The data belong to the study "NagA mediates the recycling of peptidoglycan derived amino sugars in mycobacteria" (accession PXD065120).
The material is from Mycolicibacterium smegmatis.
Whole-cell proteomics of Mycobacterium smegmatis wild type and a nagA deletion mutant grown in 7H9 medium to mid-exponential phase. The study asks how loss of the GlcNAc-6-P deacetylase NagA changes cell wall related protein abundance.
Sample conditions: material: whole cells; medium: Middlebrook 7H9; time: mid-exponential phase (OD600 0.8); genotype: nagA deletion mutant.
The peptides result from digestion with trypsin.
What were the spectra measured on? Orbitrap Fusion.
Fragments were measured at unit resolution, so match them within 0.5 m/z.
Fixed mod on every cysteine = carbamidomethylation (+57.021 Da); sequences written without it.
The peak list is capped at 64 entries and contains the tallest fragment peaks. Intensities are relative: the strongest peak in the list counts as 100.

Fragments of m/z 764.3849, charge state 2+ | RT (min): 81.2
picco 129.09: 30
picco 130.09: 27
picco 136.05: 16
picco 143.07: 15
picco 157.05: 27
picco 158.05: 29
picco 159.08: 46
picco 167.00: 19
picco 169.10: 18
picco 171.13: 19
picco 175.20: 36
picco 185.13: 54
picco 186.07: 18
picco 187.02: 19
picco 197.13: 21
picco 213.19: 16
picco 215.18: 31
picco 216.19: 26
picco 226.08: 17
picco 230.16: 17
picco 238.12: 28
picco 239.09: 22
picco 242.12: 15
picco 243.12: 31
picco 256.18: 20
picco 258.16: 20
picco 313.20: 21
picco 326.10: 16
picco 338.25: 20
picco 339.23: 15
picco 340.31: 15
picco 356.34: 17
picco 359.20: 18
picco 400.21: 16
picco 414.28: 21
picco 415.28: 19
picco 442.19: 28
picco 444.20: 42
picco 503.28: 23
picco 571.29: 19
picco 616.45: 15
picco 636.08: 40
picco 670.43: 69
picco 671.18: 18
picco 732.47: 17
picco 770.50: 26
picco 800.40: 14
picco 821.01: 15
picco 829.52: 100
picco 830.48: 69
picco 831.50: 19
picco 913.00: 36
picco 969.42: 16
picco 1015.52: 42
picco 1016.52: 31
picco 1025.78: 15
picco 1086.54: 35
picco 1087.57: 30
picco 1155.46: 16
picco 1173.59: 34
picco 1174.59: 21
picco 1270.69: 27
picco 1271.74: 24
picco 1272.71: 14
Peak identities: 157.05 is y1-H2O; 158.05 is y1-NH3; 175.20 is y1; 230.16 is a2; 258.16 is b2; 359.20 is y3; 414.28 is a4; 442.19 is b4; 636.08 is y12^2+; 732.47 is y6; 829.52 is y7; 830.48 is y7 iso1; 1015.52 is y9; 1016.52 is y9 iso1; 1086.54 is y10; 1087.57 is y10 iso1; 1173.59 is y11; 1174.59 is y11 iso1; 1270.69 is y12; 1271.74 is y12 iso1
Top hit: WAPSAGEPMLEALR (firm)
Modified residues: none
Formula: C68H106N18O20S
Theoretical neutral mass: 1526.7551 Da
Precursor error: +0.1 ppm
Cleavages seen: 8 of 13
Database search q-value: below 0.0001
Organism: Mycolicibacterium smegmatis
Order not fixed by the main ion series: W1-A2, G6-E7, M9-E11, A12-L13